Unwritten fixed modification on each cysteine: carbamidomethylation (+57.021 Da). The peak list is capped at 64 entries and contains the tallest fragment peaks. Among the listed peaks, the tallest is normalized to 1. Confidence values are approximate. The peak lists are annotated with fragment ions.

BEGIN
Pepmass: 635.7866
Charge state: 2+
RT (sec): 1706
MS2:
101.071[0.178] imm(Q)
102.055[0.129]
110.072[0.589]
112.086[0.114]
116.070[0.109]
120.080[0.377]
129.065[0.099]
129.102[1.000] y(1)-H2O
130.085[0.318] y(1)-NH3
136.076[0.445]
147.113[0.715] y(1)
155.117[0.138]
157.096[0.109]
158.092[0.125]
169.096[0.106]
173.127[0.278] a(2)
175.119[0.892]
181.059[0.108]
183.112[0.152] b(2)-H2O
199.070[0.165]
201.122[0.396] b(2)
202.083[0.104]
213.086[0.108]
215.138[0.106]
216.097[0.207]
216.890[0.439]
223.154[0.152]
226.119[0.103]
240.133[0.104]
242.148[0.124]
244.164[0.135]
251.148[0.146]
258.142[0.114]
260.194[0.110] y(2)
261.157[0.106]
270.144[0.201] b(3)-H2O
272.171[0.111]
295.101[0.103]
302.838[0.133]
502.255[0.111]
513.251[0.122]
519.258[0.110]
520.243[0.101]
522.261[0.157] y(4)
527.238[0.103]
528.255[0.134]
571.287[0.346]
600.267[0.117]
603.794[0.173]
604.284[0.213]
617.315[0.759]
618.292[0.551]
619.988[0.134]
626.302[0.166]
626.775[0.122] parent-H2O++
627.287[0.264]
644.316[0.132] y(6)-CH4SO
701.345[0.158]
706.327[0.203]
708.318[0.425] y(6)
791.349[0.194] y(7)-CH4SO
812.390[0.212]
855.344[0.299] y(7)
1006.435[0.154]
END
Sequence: LSSQM[Oxidation]ADDM[Oxidation]LK [99%]
Elemental formula: C50H87N13O21S2
Monoisotopic mass: 1269.5581 Da
Mass error: +0.4 ppm
Share of listed intensity explained: 32%
Species: Mus musculus
Order not fixed by the main ion series: L1-S2, S3-Q4, A6-D7, D8-M9

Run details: Origin (species): Mus musculus. Sample details: strain: C57BL/6; material: jejunum enterocytes. Protease used: trypsin. MS/MS fragmentation: HCD.